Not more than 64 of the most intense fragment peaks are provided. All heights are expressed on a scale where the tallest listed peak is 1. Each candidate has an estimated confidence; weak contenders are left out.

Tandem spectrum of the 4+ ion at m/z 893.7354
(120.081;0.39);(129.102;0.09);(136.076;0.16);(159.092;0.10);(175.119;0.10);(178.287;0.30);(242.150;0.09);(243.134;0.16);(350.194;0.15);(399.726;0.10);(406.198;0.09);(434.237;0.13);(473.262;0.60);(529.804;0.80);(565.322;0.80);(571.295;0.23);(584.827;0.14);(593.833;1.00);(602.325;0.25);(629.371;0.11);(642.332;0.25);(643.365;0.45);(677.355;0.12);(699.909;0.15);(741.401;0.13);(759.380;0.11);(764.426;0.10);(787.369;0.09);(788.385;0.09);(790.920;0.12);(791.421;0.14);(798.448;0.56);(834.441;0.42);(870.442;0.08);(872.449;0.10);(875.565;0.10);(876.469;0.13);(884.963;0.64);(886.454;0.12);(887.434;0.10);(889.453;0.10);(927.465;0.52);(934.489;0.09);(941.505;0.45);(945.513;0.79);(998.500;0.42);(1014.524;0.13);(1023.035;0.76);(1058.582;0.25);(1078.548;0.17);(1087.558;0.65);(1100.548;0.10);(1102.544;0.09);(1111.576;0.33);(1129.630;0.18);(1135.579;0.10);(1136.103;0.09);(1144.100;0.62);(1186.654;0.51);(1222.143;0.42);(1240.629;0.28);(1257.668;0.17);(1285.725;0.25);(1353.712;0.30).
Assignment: RLSSSAPVFLAGVLEYLTSNILELAGEVAHTTGR, high, 99%
Molecular formula: C159H259N43O50
Monoisotopic mass: 3570.9046 Da
Mass error: +2.2 ppm
Bond coverage: 25 of 33
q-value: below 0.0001
Protein match: Histone H2A-Bbd type 1 (H2ab1, Q9CQ70)
Residues: 40-73
Species: Mus musculus
Observed mass: 3570.912 Da
Fragment assignments: 175.119 -> y1+, 434.237 -> y4+, 571.295 -> y5+, 642.332 -> y6+, 741.401 -> y7+, 870.442 -> y8+, 927.465 -> y9+, 998.500 -> y10+, 1111.576 -> y11+, 1240.629 -> y12+, 1353.712 -> y13+, 677.355 -> y13++, 790.920 -> y15++, 834.441 -> y16++, 884.963 -> y17++, 941.505 -> y18++, 1023.035 -> y19++, 1087.558 -> y20++, 1144.100 -> y21++, 1222.143 -> y23++, 1257.668 -> y24++, 876.469 -> y25+++, 602.325 -> b6+, 350.194 -> b7++, 798.448 -> b8+, 399.726 -> b8++, 945.513 -> b9+, 473.262 -> b9++, 529.804 -> b10++, 1129.630 -> b11+, 565.322 -> b11++, 1186.654 -> b12+, 593.833 -> b12++, 1285.725 -> b13+, 643.365 -> b13++, 699.909 -> b14++, 764.426 -> b15++, 1014.524 -> y19-NH3++, 1078.548 -> y20-H2O++, 1135.579 -> y21-NH3++, 584.827 -> b12-H2O++, 242.150 -> internal LAG, 243.134 -> internal LE, 406.198 -> internal LEY, 120.081 -> F immonium, 136.076 -> Y immonium, 791.421 -> y15++ isotope

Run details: Sample: Mus musculus. Adult mouse testis lysate in nondenaturing buffer; IP with anti-SMG6, anti-SMG7 or rabbit IgG on Dynabeads Protein G; washed; nanoLC (C18, 30 min gradient) Orbitrap MS with HCD data-dependent acquisition. Sample details: material: chromatoid body from testis; genotype: control (Smg6 floxed, Ngn3-Cre negative); extract: DDX4 immunoprecipitation (chromatoid body isolation). enzyme=trypsin. Instrument = LTQ Orbitrap Elite; fragmentation = HCD.